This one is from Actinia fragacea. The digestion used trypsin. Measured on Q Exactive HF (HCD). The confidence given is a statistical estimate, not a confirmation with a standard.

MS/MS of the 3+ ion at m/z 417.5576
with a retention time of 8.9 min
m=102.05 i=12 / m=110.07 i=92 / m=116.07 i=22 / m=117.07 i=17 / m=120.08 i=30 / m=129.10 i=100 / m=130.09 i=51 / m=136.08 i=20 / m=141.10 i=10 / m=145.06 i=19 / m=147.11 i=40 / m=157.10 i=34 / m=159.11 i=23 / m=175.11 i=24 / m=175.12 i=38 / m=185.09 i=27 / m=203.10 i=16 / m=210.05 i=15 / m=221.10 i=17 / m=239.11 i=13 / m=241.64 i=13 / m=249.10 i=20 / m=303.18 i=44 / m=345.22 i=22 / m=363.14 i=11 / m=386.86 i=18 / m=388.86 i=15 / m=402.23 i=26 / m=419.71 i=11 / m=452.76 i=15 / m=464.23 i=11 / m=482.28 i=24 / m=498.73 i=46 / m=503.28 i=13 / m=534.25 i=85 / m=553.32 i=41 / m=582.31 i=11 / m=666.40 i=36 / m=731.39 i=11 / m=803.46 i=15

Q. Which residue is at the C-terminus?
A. R, that is, arginine.

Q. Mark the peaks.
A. y1 = 175.12 | y3 = 345.22 | y4 = 482.28 | y4^2+ = 241.64 | y5 = 553.32 | y6 = 666.40 | y7 = 803.46 | y7^2+ = 402.23 | y8^2+ = 452.76 | y9^2+ = 503.28 | y11^2+ = 582.31 | b2 = 145.06 | a2 = 117.07 | imm H = 110.07

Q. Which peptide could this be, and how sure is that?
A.
1) SGTTTHLAHGLR (prob. 0.99)

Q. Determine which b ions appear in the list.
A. b2.

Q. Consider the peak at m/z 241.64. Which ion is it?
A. The peak at m/z 241.64 belongs to y4^2+, i.e. the last 4 residues (HGLR), charge 2+.

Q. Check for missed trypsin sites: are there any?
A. None.